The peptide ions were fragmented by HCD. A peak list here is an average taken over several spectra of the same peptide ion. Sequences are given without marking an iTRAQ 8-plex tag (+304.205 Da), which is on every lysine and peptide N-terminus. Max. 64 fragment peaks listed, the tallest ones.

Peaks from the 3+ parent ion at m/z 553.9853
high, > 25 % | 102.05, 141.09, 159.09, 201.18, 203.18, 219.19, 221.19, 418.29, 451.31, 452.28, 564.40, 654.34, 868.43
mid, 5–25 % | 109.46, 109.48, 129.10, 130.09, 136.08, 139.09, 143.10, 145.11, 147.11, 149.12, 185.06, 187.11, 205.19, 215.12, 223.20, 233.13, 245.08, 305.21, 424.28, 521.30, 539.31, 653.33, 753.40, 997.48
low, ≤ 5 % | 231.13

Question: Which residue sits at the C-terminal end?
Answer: Lysine, K.

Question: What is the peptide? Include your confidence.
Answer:
* FSDVDEVIK (secure, 99%)

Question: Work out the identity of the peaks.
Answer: {"451.31": "y1", "564.40": "y2", "452.28": "b1", "539.31": "b2", "654.34": "b3", "753.40": "b4", "868.43": "b5", "997.48": "b6", "521.30": "b2-H2O", "424.28": "a1", "245.08": "internal DE", "102.05": "Imm-E", "305.21": "cleaved tag"}

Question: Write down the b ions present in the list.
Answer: b1, b2, b3, b4, b5 and b6.

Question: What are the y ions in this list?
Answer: y1 and y2.

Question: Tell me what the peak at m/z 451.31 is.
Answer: m/z 451.31 is y1: the last residue (K), charge 1+.

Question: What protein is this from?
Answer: Aldehyde dehydrogenase family 2 member B4, mitochondrial (ALDH2B4, Q9SU63), residues 447 to 455.